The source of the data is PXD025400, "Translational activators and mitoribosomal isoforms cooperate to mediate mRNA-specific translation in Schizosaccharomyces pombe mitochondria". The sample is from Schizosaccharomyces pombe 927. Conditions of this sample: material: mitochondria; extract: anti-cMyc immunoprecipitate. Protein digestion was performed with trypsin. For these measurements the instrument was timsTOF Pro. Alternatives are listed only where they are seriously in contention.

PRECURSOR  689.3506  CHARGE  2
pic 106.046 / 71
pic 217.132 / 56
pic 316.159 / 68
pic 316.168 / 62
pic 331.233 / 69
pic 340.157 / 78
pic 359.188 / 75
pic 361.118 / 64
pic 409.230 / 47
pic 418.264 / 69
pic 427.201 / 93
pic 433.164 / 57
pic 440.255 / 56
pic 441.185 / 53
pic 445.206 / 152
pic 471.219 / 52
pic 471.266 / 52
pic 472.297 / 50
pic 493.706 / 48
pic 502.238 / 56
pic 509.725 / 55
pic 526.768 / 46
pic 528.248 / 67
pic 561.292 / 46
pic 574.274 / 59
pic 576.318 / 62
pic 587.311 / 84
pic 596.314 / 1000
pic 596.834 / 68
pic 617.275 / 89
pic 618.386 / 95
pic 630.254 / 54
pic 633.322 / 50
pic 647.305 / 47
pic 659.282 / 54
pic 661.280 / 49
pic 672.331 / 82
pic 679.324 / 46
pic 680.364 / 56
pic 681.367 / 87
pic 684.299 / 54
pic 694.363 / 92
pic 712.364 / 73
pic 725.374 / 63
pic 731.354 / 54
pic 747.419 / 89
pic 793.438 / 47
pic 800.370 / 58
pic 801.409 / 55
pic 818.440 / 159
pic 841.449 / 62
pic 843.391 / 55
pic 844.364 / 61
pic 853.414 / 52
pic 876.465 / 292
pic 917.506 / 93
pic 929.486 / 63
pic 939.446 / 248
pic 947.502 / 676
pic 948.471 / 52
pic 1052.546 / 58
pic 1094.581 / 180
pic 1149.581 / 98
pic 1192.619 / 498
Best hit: GEPFAEESLSLAK, 99%
Molecular formula: C61H96N14O22
Mass error: +3.1 ppm
Backbone bonds with an ion: 8 of 12
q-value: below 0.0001
Protein match: Staphylococcal nuclease domain-containing protein 1 (snd1, Q9Y7U7)
Location: 539-551
Ion assignments:
331.233	y3+
418.264	y4+
445.206	int(EPFA)
502.238	b5+
587.311	y11-H2O++
596.314	y11++
618.386	y6+
661.280	int(PFAEES)
747.419	y7+
876.465	y8+
929.486	y9-H2O+
947.502	y9+
1094.581	y10+